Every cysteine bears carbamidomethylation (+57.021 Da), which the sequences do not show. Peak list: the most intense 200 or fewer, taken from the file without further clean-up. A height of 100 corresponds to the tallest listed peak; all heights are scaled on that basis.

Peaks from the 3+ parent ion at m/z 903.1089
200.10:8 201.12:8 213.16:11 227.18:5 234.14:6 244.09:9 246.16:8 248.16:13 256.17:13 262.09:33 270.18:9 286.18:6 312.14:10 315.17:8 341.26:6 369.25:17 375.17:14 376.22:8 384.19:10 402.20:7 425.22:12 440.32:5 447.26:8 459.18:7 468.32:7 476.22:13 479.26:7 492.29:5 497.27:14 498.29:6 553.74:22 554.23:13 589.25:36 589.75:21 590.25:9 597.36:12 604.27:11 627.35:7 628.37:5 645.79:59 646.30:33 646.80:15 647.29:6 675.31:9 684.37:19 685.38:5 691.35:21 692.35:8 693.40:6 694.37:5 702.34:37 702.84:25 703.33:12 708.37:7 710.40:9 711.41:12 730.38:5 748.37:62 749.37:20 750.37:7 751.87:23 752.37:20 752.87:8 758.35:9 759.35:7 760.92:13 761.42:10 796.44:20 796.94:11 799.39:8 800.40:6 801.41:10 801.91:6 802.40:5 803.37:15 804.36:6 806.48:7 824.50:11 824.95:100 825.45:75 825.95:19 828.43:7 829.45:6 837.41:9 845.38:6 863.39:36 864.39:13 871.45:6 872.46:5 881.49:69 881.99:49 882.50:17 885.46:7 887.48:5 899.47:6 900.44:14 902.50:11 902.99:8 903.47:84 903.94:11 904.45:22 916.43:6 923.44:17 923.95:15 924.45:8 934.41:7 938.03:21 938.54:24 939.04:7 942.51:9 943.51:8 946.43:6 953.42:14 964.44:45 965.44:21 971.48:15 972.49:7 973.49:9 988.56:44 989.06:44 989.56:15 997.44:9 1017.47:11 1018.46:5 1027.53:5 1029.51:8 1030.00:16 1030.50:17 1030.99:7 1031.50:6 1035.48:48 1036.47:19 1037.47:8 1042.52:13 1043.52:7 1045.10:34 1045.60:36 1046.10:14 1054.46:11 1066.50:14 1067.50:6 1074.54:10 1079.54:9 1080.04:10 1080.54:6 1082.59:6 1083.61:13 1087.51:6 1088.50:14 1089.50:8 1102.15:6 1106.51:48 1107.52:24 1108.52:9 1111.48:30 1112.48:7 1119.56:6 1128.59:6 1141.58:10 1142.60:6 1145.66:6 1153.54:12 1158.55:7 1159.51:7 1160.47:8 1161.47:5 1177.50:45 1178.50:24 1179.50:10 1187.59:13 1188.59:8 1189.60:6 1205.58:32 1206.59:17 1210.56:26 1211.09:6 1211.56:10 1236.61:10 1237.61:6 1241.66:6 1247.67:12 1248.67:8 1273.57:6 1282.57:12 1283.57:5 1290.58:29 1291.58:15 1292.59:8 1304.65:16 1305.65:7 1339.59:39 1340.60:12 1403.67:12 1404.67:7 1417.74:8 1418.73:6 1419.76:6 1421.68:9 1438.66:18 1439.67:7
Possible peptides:
  NM[+15.9949]ITGAAQMDGAILVVAATDGPM[+15.9949]AQTK (fair, 75%)
  other (speculative, 25%)
Observed mass: 2706.305 Da
Peak annotations: 748.37: y7; 1035.48: y10; 1106.51: y11; 964.44: y9; 1177.50: b12; 863.39: y8; 262.09: b2; 1205.58: y12; 1290.58: b13; 1178.50: b12 isotope; 1107.52: y11 isotope; 965.44: y9 isotope; 691.35: y6; 749.37: y7 isotope; 684.37: y7-CH4SO; 1206.59: y12 isotope; 1304.65: y13; 1291.58: b13 isotope; 971.48: y10-CH4SO; 803.37: b8; 375.17: b3; 900.44: y9-CH4SO; 1088.50: y11-H2O; 1042.52: y11-CH4SO; 248.16: y2; 476.22: b4; 864.39: y8 isotope; 1403.67: b14; 604.27: b6; 1017.47: y10-H2O; 1141.58: y12-CH4SO; 1080.04: y22-NH3++ isotope; 1179.50: b12 2nd isotope; 1079.54: y22-NH3++; 270.18: int VVA; 675.31: b7; 244.09: int DGA; 1108.52: y11 2nd isotope; 799.39: y8-CH4SO; 1417.74: y14; 200.10: int GAA; 1089.50: y11-H2O isotope; 376.22: y3; 692.35: y6 isotope; 1292.59: b13 2nd isotope; 447.26: y4; 1160.47: b12-NH3; 1043.52: y11-CH4SO isotope; 972.49: y10-CH4SO isotope; 934.41: b9; 1305.65: y13 isotope; 1404.67: b14 isotope; 1158.55: y24-NH3++; 627.35: y6-CH4SO; 750.37: y7 2nd isotope; 1080.54: y22-NH3++ 2nd isotope; 845.38: y8-H2O; 946.43: y9-H2O; 800.40: y8-CH4SO isotope; 685.38: y7-CH4SO isotope; 1161.47: b12-NH3 isotope

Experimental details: Digest: trypsin. The peptide ions were fragmented by HCD; the mass spectrometer was Q Exactive.